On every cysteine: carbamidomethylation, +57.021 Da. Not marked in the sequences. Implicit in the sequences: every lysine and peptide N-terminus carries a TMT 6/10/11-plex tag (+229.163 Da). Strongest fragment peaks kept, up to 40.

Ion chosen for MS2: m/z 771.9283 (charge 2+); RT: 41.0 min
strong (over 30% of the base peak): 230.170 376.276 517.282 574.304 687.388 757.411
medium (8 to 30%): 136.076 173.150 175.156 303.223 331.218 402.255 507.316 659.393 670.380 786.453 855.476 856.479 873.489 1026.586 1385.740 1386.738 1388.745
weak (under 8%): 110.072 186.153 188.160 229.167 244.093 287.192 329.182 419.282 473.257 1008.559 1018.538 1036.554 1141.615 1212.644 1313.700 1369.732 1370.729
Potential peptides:
* TADGIVSYMK - almost certain, 99%
Modifications: only the fixed ones
Chemical formula: C63[13C]8H117N13[15N]2O20S
Monoisotopic mass: 1541.8529 Da
Error: -7.0 ppm
Intensity explained: 85%
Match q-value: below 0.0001
From protein: Protein disulfide-isomerase (pdia7, Q6NXB9)
Organism: Danio rerio
Measured neutral mass: 1541.842 Da
Residues the ladder does not order: none
Interpreted peaks: tag ion at 230.170 | b3 at 517.282 | y1 at 376.276 | b4 at 574.304 | y4 at 757.411 | b5 at 687.388 | a5 at 659.393 | y7 at 1026.586 | b6 at 786.453 | y5 at 856.479 | b1 at 331.218 | y2 at 507.316 | b7 at 873.489 | y3 at 670.380 | a1 at 303.223 | b7-H2O at 855.476 | b2 at 402.255 | imm(Y) at 136.076 | a8 at 1008.559 | b8-H2O at 1018.538 | y9 at 1212.644 | b8 at 1036.554 | y8 at 1141.615 | internal ADG at 244.093

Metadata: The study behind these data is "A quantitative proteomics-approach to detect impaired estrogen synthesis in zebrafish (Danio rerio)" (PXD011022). The sample under study is from Danio rerio. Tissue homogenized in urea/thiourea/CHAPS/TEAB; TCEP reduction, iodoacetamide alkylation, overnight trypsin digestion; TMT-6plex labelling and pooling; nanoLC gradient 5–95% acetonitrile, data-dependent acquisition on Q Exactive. Digestion protease: trypsin. The mass spectrometer was Q Exactive.